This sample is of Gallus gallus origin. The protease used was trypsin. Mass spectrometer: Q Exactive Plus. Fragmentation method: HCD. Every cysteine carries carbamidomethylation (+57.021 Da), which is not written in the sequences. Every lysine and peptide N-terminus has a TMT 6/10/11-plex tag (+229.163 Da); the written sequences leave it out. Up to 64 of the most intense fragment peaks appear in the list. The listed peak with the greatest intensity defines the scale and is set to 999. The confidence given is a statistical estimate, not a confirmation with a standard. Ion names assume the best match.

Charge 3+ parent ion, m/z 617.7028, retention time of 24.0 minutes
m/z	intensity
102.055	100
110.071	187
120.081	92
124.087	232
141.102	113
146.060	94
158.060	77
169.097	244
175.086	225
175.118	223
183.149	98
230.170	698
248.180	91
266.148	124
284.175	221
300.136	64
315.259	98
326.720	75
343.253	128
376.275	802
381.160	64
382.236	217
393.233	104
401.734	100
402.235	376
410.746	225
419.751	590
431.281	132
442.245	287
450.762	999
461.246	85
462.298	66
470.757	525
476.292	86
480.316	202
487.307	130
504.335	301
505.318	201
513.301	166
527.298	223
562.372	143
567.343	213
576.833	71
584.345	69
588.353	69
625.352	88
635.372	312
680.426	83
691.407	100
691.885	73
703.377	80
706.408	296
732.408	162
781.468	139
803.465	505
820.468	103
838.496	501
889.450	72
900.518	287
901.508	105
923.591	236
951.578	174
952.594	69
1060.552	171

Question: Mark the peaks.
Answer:
m/z 376.28: y1
m/z 504.34: y2
m/z 635.37: y3
m/z 706.41: y4
m/z 803.47: y5
m/z 402.24: y5++
m/z 900.52: y6
m/z 450.76: y6++
m/z 343.25: b1
m/z 480.32: b2
m/z 567.34: b3
m/z 284.18: b3++
m/z 680.43: b4
m/z 781.47: b5
m/z 838.50: b6
m/z 419.75: b6++
m/z 951.58: b7
m/z 476.29: b7++
m/z 487.31: y2-NH3
m/z 442.25: y6-NH3++
m/z 527.30: y8-NH3++
m/z 462.30: b2-H2O
m/z 382.24: b5-H2O++
m/z 410.75: b6-H2O++
m/z 315.26: a1
m/z 923.59: a7
m/z 141.10: int PA-CO
m/z 169.10: int PA
m/z 266.15: int PPA
m/z 300.14: int PAM
m/z 110.07: immonium H
m/z 230.17: cleaved tag

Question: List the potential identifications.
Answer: IHSLTGLPPAMQK [99%]

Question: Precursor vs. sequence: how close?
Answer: m/z calculated: 617.7024. Resulting error: +0.6 ppm.